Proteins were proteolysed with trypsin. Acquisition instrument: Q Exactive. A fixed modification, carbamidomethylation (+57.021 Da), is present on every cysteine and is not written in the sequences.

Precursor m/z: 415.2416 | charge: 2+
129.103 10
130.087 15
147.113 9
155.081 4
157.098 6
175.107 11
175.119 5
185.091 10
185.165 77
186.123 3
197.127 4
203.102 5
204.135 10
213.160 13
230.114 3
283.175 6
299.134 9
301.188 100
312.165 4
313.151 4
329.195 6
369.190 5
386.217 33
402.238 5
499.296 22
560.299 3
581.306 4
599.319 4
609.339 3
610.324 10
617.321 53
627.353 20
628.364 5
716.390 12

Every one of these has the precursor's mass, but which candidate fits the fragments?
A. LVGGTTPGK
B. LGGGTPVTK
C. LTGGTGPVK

A, peptide LVGGTTPGK. b and y ion matches: 8 for A, 2 for B and 2 for C.

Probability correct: 0.99
Ion assignments: 301.188: y_3, 185.165: a_2, 617.321: y_7, 130.087: y_1-NH3, 213.160: b_2, 716.390: y_8, 175.107: internal-TT-CO, 185.091: internal-TT-H2O, 204.135: y_2, 129.103: y_1-H2O, 147.113: y_1, 283.175: y_3-H2O, 157.098: internal-VG, 402.238: y_4, 203.102: internal-TT, 155.081: internal-PG, 599.319: y_7-H2O, 560.299: y_6, 186.123: y_2-H2O